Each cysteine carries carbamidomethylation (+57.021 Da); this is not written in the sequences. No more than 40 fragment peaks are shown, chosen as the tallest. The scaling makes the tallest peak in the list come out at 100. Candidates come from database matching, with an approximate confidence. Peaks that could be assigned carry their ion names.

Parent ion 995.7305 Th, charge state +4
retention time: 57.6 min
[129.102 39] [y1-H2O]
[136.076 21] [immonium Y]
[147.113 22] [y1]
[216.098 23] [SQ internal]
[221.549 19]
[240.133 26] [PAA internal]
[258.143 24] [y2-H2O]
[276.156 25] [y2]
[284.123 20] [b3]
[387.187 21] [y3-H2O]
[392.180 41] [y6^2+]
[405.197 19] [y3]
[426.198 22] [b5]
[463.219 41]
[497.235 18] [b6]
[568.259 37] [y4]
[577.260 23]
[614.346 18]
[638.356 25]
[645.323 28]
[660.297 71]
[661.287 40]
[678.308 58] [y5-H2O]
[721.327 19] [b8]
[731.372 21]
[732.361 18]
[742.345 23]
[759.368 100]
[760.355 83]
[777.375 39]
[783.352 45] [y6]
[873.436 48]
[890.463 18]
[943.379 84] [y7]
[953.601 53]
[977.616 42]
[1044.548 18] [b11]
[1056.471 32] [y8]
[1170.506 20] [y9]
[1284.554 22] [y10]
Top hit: ADPAAASHPLLLNGDATVAQKNPGSVAENNLCSQYEEK
Match probability: 90%
Other possibilities: none
Modified residues: only the fixed ones; Matched intensity: 48%; Protein match: Interferon-induced GTP-binding protein Mx1 (MX1, P20591); Species: Homo sapiens; Precursor neutral mass: 3978.893 Da; Stretches of unproven order: A1-P3, S7-H8, P9-L11, L12-E28, S33-Q34

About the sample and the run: Source organism: Homo sapiens. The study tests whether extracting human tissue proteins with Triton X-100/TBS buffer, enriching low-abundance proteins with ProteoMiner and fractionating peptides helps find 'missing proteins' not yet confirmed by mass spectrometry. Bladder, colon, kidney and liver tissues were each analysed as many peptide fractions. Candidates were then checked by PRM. Recorded for this sample: material: colon tissue; method: LC-MS/MS, Q Exactive HF. Proteolytic enzyme: trypsin. Ions fragmented via HCD.